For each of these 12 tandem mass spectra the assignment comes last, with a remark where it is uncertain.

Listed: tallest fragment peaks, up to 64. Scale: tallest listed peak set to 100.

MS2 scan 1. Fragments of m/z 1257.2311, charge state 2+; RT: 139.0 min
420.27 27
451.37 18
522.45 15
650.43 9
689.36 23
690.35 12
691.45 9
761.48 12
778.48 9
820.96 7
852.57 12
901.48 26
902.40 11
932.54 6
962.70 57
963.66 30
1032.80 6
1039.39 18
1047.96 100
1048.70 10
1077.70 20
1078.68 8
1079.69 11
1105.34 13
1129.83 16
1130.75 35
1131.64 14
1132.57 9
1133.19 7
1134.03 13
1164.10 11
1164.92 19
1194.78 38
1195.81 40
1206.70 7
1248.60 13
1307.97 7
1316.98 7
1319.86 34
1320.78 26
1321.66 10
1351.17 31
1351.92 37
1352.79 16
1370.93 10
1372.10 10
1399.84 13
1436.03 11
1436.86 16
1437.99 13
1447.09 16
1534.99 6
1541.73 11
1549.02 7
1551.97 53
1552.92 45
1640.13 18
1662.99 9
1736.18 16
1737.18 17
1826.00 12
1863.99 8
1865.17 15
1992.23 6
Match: (+304.21)-N(+0.98)K(+304.21)LNDLEDALQQAK(+304.21) (98%)
Mods: a TMTpro tag on the N-terminus, deamidation on N1, a TMTpro tag on K2 and a TMTpro tag on K14; Theoretical neutral mass: 2512.4319 Da; Mass error: +6.3 ppm; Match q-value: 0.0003; From protein: Keratin, type II cytoskeletal 1 (KRT1, P04264); Protein's organism: Homo sapiens; Stretches of unproven order: A9-L10
Fragment ions: 1047.96 [y_13²⁺] | 962.70 [y_6] | 1551.97 [b_8] | 1552.92 [b_8 M+1] | 1194.78 [b_5] | 1319.86 [y_9] | 963.66 [y_6 M+1] | 420.27 [b_1] | 1320.78 [y_9 M+1] | 1077.70 [y_7] | 451.37 [y_1] | 1737.18 [b_10 M+1] | 1736.18 [b_10] | 1436.86 [b_7] | 522.45 [y_2] | 1437.99 [b_7 M+1] | 1248.60 [parent-H2O²⁺] | 761.48 [y_4-NH3] | 852.57 [b_2] | 1079.69 [b_4] | 778.48 [y_4] | 650.43 [y_3] | 1078.68 [y_7 M+1] | 1863.99 [b_11] | 1307.97 [b_6] | 1206.70 [y_8] | 1549.02 [y_11] | 932.54 [b_11²⁺] | 1534.99 [b_8-NH3] | 1992.23 [b_12]

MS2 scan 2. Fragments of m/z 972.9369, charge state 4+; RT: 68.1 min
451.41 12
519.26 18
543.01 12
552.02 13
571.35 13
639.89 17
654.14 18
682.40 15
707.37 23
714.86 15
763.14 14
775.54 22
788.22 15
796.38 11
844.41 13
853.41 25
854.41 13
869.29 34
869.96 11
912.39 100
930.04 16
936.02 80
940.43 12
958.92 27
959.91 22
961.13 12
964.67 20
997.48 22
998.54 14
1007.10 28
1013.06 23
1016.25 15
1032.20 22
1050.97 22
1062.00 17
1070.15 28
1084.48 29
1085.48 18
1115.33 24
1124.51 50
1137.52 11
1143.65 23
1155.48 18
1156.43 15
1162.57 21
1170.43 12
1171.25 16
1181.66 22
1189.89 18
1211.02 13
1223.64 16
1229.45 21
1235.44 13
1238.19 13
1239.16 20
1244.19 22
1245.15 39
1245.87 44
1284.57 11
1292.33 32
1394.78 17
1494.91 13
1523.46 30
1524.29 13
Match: (+304.21)-GGSGGSHGGGSGFGGESGGSYGGGE(+57.02)EASGSGGGYGGGSGK(+304.21) (10%); (+304.21)-GGSGGSHGGGSGFGGESGGSYGGGEE(+57.02)ASGSGGGYGGGSGK(+304.21) (10%); (+304.21)-GGSGGSH(+57.02)GGGSGFGGESGGSYGGGEEASGSGGGYGGGSGK(+304.21) (5%)
The fragments leave the site open.
Fragment ions (top candidate): 912.39 [y_7-NH3] | 1292.33 [y_27²⁺] | 1523.46 [y_33²⁺] | 1070.15 [y_21²⁺] | 707.37 [b_6] | 1244.19 [b_26²⁺] | 775.54 [b_16²⁺] | 997.48 [b_10-H2O] | 654.14 [b_13²⁺] | 682.40 [b_14²⁺] | 998.54 [b_10-H2O M+1] | 1494.91 [y_32²⁺] | 552.02 [b_11²⁺] | 844.41 [b_7] | 451.41 [y_1 or b_8²⁺] | 940.43 [b_9-H2O]

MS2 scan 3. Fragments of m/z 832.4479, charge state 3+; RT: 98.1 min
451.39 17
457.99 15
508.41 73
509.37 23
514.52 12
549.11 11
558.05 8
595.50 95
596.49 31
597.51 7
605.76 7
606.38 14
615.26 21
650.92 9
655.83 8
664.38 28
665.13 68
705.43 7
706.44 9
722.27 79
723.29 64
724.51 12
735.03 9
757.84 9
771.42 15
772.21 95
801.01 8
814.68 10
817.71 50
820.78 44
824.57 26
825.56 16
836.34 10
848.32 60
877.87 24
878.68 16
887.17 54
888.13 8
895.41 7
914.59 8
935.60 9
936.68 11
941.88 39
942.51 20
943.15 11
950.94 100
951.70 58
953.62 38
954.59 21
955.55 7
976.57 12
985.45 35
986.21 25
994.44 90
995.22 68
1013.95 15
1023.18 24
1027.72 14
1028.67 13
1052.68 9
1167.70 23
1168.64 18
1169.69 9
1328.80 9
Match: (+304.21)-HELTEISN(+0.98)VDVETQSGK(+304.21) (90%)
Mods: a TMTpro tag on the N-terminus, deamidation on N8 and a TMTpro tag on K17; Theoretical neutral mass: 2494.3048 Da; Mass error: +6.8 ppm; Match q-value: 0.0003; From protein: Neuroblast differentiation-associated protein AHNAK (AHNAK, Q09666); Protein's organism: Homo sapiens; Stretches of unproven order: H1-E5
Fragment ions: 950.94 [b_14²⁺] | 595.50 [y_3] | 772.21 [b_11²⁺] | 994.44 [b_15²⁺] | 722.27 [b_10²⁺] | 508.41 [y_2] | 665.13 [b_9²⁺] | 887.17 [b_13²⁺] | 953.62 [y_6] | 596.49 [y_3 M+1] | 824.57 [y_5] | 1023.18 [b_16²⁺] | 1167.70 [y_8] | 509.37 [y_2 M+1] | 954.59 [y_6 M+1] | 615.26 [b_8²⁺] | 1168.64 [y_8 M+1] | 451.39 [y_1] | 825.56 [y_5 M+1] | 457.99 [b_5²⁺] | 1027.72 [y_16²⁺ or b_6] | 606.38 [b_8-H2O²⁺] | 514.52 [b_6²⁺] | 1328.80 [b_9] | 706.44 [y_4-NH3] | 1052.68 [y_7] | 735.03 [y_11²⁺] | 935.60 [y_6-H2O] | 914.59 [b_5] | 558.05 [b_7²⁺] | 655.83 [b_9-H2O²⁺] | 705.43 [y_4-H2O]

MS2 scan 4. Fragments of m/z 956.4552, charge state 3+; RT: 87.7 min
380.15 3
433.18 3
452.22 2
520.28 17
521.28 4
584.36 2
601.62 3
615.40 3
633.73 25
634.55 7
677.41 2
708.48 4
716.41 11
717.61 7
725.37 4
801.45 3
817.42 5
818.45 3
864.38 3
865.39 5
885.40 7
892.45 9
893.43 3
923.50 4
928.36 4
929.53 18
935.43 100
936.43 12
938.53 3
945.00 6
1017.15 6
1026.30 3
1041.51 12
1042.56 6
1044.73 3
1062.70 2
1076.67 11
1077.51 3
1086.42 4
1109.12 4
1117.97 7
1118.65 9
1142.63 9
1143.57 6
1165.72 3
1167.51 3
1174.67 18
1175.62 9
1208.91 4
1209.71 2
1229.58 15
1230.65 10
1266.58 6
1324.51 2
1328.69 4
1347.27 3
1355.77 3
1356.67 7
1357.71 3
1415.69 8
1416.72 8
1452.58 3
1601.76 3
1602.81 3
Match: (+304.21)-M(+15.99)SGEC(+57.02)APNVSVSVSTSHTT(-18.01)ISGGGSR (70%); (+304.21)-M(+15.99)SGEC(+57.02)APNVSVSVSTSHT(-18.01)TISGGGSR (5%)
The fragments leave the site open.
Fragment ions (top candidate): 633.73 [b_9²⁺] | 1174.67 [b_20²⁺] | 520.28 [y_6] | 1229.58 [y_13] | 1041.51 [y_11] | 716.41 [y_8] | 1076.67 [b_18²⁺] | 1230.65 [y_13 M+1] | 1142.63 [y_12] | 1415.69 [y_15] | 1416.72 [y_15 M+1] | 1117.97 [b_19²⁺] | 885.40 [b_5] | 1143.57 [y_12 M+1] | 1042.56 [y_11 M+1] | 1266.58 [b_9] | 817.42 [y_9] | 725.37 [b_4] | 1328.69 [y_14] | 708.48 [y_15²⁺] | 433.18 [y_5] | 1167.51 [b_8] | 1602.81 [y_17 M+1] | 938.53 [b_6-H2O] | 1347.27 [b_25²⁺] | 1601.76 [y_17] | 1452.58 [b_11] | 801.45 [y_17²⁺] | 818.45 [y_9 M+1] | 452.22 [b_1]

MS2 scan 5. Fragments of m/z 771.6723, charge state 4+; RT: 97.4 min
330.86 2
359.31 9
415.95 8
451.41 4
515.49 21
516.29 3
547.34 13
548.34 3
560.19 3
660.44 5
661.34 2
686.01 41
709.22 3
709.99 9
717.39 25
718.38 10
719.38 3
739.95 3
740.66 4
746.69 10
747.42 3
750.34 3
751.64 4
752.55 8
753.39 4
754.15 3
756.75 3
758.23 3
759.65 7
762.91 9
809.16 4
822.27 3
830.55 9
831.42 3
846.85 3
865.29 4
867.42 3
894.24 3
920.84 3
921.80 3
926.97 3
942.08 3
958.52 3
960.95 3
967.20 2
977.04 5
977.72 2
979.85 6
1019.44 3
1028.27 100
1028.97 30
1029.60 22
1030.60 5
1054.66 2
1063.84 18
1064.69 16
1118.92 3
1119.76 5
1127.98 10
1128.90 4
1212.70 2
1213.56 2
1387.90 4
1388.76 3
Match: unidentified

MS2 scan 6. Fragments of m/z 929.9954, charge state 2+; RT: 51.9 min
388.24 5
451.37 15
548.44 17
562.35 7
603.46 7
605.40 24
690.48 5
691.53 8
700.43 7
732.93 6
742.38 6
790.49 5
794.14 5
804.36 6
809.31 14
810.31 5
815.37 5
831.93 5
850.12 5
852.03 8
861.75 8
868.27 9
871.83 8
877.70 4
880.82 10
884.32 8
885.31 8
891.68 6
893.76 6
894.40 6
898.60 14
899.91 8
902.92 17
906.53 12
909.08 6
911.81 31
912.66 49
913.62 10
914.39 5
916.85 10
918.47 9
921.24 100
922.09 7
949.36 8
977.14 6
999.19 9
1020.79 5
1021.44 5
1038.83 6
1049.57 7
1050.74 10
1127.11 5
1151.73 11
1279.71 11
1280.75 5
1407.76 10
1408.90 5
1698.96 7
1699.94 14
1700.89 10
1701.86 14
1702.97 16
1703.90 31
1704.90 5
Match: (+304.21)-SSTTQNNNQQK(+304.21) with an M+1 precursor (55%); (+304.21)-SSTTQNN(+0.98)NQQK(+304.21) (10%); (+304.21)-SSTTQ(+0.98)NNNQQK(+304.21) (10%); (+304.21)-SSTTQN(+0.98)NNQQK(+304.21) (5%)
From protein: CCR4-NOT transcription complex subunit 2 (CNOT2, Q9NZN8); Protein's organism: Homo sapiens
Fragment ions (top candidate): 451.37 [y_1 or a_2] | 906.53 [b_6-NH3] | 1151.73 [b_8] | 1279.71 [b_9] | 1407.76 [b_10] | 918.47 [y_5-NH3] | 562.35 [b_3-H2O] | 1049.57 [y_6] | 1408.90 [b_10 M+1] | 1280.75 [b_9 M+1]

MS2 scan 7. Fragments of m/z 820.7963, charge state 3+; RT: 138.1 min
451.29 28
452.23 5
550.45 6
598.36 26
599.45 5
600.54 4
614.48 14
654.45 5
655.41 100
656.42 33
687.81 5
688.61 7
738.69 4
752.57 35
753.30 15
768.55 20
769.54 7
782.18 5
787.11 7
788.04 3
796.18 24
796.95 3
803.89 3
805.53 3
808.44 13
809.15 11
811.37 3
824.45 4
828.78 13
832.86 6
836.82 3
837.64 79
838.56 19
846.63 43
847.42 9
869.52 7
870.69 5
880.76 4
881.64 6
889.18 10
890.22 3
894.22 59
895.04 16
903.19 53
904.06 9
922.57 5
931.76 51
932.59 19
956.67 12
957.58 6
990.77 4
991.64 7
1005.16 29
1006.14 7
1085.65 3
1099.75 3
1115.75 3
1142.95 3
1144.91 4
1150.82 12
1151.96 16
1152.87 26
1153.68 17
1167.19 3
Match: (+304.21)-VRPAELEQFESTIGFK(+304.21) with an M+1 precursor (90%)
Mods: a TMTpro tag on the N-terminus and a TMTpro tag on K16; Theoretical neutral mass: 2458.3717 Da; From protein: Band 4.1-like protein 2 (EPB41L2, O43491); Protein's organism: Homo sapiens; Stretches of unproven order: V1-E7
Fragment ions: 655.41 [y_3] | 837.64 [b_12-H2O²⁺] | 894.22 [b_13-H2O²⁺] | 903.19 [b_13²⁺] | 931.76 [b_14²⁺] | 846.63 [b_12²⁺] | 752.57 [b_10²⁺] | 656.42 [y_3 M+1] | 1005.16 [b_15²⁺] | 451.29 [y_1] | 598.36 [y_2] | 796.18 [b_11²⁺] | 768.55 [y_4] | 614.48 [b_8²⁺] | 956.67 [y_6] | 869.52 [y_5] | 769.54 [y_4 M+1] | 957.58 [y_6 M+1] | 599.45 [y_2 M+1] | 452.23 [y_1 M+1] | 870.69 [y_5 M+1] | 1085.65 [y_7] | 1099.75 [b_7]

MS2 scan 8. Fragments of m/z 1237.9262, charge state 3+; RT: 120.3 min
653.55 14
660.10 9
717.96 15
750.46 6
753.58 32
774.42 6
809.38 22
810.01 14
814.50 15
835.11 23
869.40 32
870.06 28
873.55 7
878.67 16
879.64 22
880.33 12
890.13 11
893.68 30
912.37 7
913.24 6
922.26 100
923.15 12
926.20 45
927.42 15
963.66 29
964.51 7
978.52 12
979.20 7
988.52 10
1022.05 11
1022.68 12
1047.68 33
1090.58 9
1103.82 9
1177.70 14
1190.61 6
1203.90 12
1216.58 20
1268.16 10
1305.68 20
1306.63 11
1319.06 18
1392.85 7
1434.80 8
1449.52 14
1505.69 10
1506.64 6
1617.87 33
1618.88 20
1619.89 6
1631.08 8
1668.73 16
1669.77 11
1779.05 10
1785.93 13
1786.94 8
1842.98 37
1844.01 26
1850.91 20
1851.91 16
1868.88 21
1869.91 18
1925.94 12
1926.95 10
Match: (+304.21)-NSMHVDMADEAYSIGPAPSQQSYLSM(+15.99)EK(+304.21) with an M+1 precursor (40%); (+304.21)-NSMHVDMADEAYSIGPAPSQQ(+0.98)SYLSM(+15.99)EK(+304.21) (35%); (+304.21)-NSMHVDMADEAYSIGPAPSQ(+0.98)QSYLSM(+15.99)EK(+304.21) (10%)
From protein: Methylcrotonoyl-CoA carboxylase subunit alpha, mitochondrial (MCCC1, Q96RQ3); Protein's organism: Homo sapiens
Fragment ions (top candidate): 922.26 [y_14²⁺] | 926.20 [b_14-H2O²⁺] | 1842.98 [y_14] | 1047.68 [b_17²⁺] | 1617.87 [y_11] | 753.58 [b_11²⁺] | 869.40 [b_13-H2O²⁺] | 893.68 [y_13²⁺] | 963.66 [b_15²⁺] | 1844.01 [y_14 M+1] | 835.11 [b_12²⁺] | 809.38 [y_11²⁺] | 1868.88 [b_14] | 1850.91 [b_14-H2O] | 1618.88 [y_11 M+1] | 1305.68 [y_8 or b_9] | 1869.91 [b_14 M+1] | 1668.73 [b_12] | 1851.91 [b_14-H2O M+1] | 878.67 [b_13²⁺] | 814.50 [y_4] | 1449.52 [b_24²⁺] | 1177.70 [y_7] | 653.55 [b_9²⁺ or y_8²⁺] | 1785.93 [y_13] | 1203.90 [y_19²⁺ or b_20²⁺] | 1925.94 [b_15] | 978.52 [y_15²⁺] | 1022.05 [y_16²⁺] | 1669.77 [b_12 M+1] | 988.52 [b_6] | 1926.95 [b_15 M+1] | 1505.69 [b_11] | 1090.58 [y_6] | 1103.82 [y_17²⁺] | 1434.80 [b_10] | 1786.94 [y_13 M+1] | 1631.08 [b_27²⁺] | 1392.85 [b_23²⁺] | 873.55 [b_5] | 1190.61 [b_8] | 774.42 [b_4] | 1506.64 [b_11 M+1]

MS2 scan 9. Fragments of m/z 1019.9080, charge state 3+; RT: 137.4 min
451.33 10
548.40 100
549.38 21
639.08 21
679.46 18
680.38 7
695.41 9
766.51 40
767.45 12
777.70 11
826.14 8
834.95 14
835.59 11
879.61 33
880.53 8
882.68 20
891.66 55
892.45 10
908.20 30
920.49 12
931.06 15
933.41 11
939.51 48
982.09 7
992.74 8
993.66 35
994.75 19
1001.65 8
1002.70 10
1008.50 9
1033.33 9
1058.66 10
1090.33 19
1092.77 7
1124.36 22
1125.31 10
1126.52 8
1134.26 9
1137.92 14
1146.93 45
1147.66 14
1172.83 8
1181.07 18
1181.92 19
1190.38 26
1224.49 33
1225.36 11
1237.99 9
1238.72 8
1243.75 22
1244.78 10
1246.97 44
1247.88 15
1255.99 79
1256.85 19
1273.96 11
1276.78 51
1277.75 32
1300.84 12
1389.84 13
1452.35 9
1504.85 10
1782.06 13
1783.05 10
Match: LEGPDVSLK(+304.21)GPGVDLPSVNLSMPK(+304.21) (99%)
Mods: a TMTpro tag on K9 and a TMTpro tag on K24; Theoretical neutral mass: 3056.7077 Da; Mass error: -1.8 ppm; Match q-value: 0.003; From protein: Neuroblast differentiation-associated protein AHNAK (AHNAK, Q09666); Protein's organism: Homo sapiens; Stretches of unproven order: L1-E2, P4-D5, S7-L8, P11-V13, P16-S17
Fragment ions: 548.40 [y_2] | 1255.99 [b_22²⁺] | 891.66 [b_15²⁺] | 1276.78 [y_9] | 939.51 [y_22³⁺] | 1146.93 [b_20²⁺] | 1246.97 [b_22-H2O²⁺] | 766.51 [y_4] | 993.66 [y_6] | 879.61 [y_5] | 1224.49 [y_18²⁺] | 1277.75 [y_9 M+1] | 908.20 [y_15²⁺] | 1190.38 [b_21²⁺] | 1243.75 [b_9] | 1124.36 [y_16²⁺] | 549.38 [y_2 M+1] | 639.08 [y_9²⁺] | 882.68 [b_15-H2O²⁺] | 994.75 [y_6 M+1] | 1090.33 [b_19²⁺] | 679.46 [y_3] | 1181.07 [y_17²⁺ or b_21-H2O²⁺] | 931.06 [b_16-H2O²⁺] | 834.95 [b_14²⁺] | 1137.92 [b_20-H2O²⁺] | 1389.84 [y_10] | 1782.06 [b_15] | 920.49 [y_21³⁺] | 1300.84 [b_10] | 767.45 [y_4 M+1] | 1273.96 [y_19²⁺] | 777.70 [b_13²⁺] | 1504.85 [y_11] | 1783.05 [b_15 M+1] | 451.33 [y_1] | 1244.78 [b_9 M+1] | 1033.33 [b_18²⁺] | 695.41 [y_10²⁺] | 880.53 [y_5 M+1] | 826.14 [b_14-H2O²⁺] | 1092.77 [y_7]

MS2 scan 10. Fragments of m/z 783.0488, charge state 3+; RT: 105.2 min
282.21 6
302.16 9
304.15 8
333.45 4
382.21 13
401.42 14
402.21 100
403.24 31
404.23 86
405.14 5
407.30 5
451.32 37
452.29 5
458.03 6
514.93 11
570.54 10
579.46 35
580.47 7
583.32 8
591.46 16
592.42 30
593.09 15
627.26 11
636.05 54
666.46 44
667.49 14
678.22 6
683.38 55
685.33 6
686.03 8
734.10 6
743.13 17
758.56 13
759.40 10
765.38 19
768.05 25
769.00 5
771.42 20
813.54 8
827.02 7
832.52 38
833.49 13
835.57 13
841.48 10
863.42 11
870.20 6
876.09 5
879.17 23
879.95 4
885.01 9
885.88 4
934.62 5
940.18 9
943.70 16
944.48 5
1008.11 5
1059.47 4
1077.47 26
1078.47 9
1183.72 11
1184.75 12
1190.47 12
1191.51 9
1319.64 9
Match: SSSAEESGQDVLENTFSQK(+304.21) (99%)
Mods: a TMTpro tag on K19; Theoretical neutral mass: 2346.1148 Da; Mass error: +4.2 ppm; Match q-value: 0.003; From protein: Golgin subfamily B member 1 (GOLGB1, Q14789); Protein's organism: Homo sapiens; Stretches of unproven order: S1-A4, G8-Q9
Fragment ions: 636.05 [y_8²⁺] | 666.46 [y_3] | 832.52 [b_16-H2O²⁺] | 451.32 [y_1] | 579.46 [y_2] | 1077.47 [b_11] | 768.05 [b_15²⁺] | 879.17 [y_13²⁺] | 743.13 [y_10²⁺] | 943.70 [y_14²⁺] | 667.49 [y_3 M+1] | 835.57 [y_12²⁺] | 1190.47 [b_12] | 514.93 [y_6²⁺] | 863.42 [b_9] | 841.48 [b_16²⁺] | 1319.64 [b_13] | 940.18 [b_18-H2O²⁺] | 885.01 [b_17²⁺] | 1078.47 [b_11 M+1] | 1191.51 [b_12 M+1] | 813.54 [y_4] | 580.47 [y_2 M+1] | 734.10 [y_10-H2O²⁺] | 678.22 [b_7] | 458.03 [y_5²⁺] | 685.33 [y_9²⁺] | 452.29 [y_1 M+1] | 934.62 [y_14-H2O²⁺] | 876.09 [b_17-H2O²⁺] | 407.30 [y_4²⁺] | 1008.11 [y_15²⁺] | 1059.47 [b_11-H2O]

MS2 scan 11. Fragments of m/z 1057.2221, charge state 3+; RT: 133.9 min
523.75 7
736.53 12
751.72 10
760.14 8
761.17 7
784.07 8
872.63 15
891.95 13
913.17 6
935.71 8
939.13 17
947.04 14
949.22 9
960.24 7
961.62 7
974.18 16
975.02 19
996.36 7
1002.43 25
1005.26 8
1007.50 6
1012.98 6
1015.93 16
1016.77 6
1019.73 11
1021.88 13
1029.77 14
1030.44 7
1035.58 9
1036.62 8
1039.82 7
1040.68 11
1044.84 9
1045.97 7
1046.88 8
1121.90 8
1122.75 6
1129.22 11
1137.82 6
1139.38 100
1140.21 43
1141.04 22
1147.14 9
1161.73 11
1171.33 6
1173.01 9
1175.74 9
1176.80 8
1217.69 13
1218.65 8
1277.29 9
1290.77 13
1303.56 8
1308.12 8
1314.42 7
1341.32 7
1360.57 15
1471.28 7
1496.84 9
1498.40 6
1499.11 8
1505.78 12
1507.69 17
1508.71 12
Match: (+304.21)-TSQN(+0.98)SELNNMQDLVEDYK(+304.21)K(+304.21) (50%); (+304.21)-TSQ(+0.98)NSELNNMQDLVEDYK(+304.21)K(+304.21) (10%); (+304.21)-TSQNSELNN(+0.98)MQDLVEDYK(+304.21)K(+304.21) (5%)
The fragments leave the site open.
Fragment ions (top candidate): 939.13 [y_10²⁺] | 1360.57 [b_18²⁺] | 1217.69 [y_15²⁺] | 1290.77 [y_5] | 736.53 [b_4] | 1161.73 [y_4] | 1046.88 [y_3] | 1005.26 [b_15²⁺]

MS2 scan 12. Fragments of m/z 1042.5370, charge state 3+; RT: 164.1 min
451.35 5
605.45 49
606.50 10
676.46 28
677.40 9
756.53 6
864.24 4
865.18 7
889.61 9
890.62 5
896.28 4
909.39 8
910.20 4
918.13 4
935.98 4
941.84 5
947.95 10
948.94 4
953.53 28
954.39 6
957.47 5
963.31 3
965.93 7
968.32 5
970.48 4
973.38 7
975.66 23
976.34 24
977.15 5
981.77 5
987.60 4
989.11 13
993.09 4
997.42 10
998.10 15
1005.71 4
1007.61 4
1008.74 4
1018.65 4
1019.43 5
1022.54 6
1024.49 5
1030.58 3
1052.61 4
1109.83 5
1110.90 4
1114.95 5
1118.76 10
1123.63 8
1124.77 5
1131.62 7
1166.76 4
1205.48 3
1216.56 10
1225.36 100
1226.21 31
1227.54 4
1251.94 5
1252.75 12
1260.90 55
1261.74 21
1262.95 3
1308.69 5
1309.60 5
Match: (+304.21)-EEMSQLTGQNSGDVN(+0.98)VEINVAPGK(+304.21) (35%); (+304.21)-EEMSQLTGQN(+0.98)SGDVNVEINVAPGK(+304.21) (25%); (+304.21)-EEMSQLTGQNSGDVNVEINVAPGK(+304.21) with an M+1 precursor (10%); (+304.21)-EEMSQLTGQNSGDVNVEIN(+0.98)VAPGK(+304.21) (5%)
Fragment ions (top candidate): 1225.36 [b_20²⁺] | 1260.90 [b_21²⁺] | 605.45 [y_3] | 676.46 [y_4] | 998.10 [b_16²⁺] | 989.11 [b_16-H2O²⁺] | 606.50 [y_3 M+1] | 1216.56 [y_21²⁺ or b_20-H2O²⁺] | 889.61 [y_6] | 677.40 [y_4 M+1] | 909.39 [b_5 or y_15²⁺] | 1123.63 [b_7] | 1131.62 [y_8] | 1022.54 [b_6] | 1308.69 [b_9] | 1124.77 [b_7 M+1] | 890.62 [y_6 M+1] | 451.35 [y_1] | 1052.61 [y_18²⁺]

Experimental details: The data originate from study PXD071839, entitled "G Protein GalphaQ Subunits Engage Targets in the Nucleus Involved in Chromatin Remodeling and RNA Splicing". Sample species: Homo sapiens. The sample: strain: HEK293A; material: cells; extract: streptavidin pulldown of biotinylated proteins; multiplexed conditions: Galphaq(Q209L)-TurboID, Galphaq(wild type)-TurboID, TurboID-CaaX control. The sample was digested using trypsin. Tandem mass spectra were obtained on Orbitrap Fusion by means of CID fragmentation. Fragment tolerance: 0.5 m/z.